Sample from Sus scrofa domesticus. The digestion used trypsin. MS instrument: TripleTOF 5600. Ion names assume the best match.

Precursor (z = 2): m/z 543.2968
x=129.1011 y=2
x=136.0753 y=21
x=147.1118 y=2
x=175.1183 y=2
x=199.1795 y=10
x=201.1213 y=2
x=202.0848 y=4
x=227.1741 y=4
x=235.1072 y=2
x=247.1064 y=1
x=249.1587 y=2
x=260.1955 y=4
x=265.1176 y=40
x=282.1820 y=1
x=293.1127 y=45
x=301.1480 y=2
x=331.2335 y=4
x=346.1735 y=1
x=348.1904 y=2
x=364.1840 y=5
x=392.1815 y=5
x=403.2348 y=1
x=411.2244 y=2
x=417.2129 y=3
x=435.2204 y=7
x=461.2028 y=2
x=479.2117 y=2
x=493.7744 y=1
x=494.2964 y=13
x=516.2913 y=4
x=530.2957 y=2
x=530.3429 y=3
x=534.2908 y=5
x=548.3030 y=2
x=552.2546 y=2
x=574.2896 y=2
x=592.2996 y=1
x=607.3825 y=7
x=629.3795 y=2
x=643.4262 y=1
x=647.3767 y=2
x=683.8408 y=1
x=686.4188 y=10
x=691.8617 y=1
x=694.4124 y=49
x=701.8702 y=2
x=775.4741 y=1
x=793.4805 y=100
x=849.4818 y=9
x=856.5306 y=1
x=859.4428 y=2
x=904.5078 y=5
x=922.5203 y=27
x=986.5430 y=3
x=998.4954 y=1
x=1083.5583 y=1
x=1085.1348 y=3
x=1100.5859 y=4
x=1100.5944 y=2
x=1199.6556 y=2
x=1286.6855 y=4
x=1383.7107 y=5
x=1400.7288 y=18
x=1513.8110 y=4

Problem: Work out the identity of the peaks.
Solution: 147.1118 = y1+ | 260.1955 = y2+ | 331.2335 = y3+ | 494.2964 = y4+ | 607.3825 = y5+ | 694.4124 = y6+ | 793.4805 = y7+ | 922.5203 = y8+ | 293.1127 = b2+ | 392.1815 = b3+ | 479.2117 = b4+ | 592.2996 = b5+ | 129.1011 = y1-H2O+ | 775.4741 = y7-H2O+ | 904.5078 = y8-H2O+ | 461.2028 = b4-H2O+ | 574.2896 = b5-H2O+ | 265.1176 = a2+ | 364.1840 = a3+ | 534.2908 = parent-H2O++ | 201.1213 = internal SI | 235.1072 = internal YA | 348.1904 = internal IYA | 435.2204 = internal SIYA | 136.0753 = imm. Y

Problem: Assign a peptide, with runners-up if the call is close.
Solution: YEVSIYALK (prob. 99%)

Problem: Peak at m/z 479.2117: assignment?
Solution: The annotation at m/z 479.2117 is b4+, which stands for the first 4 residues (YEVS), charge 1+.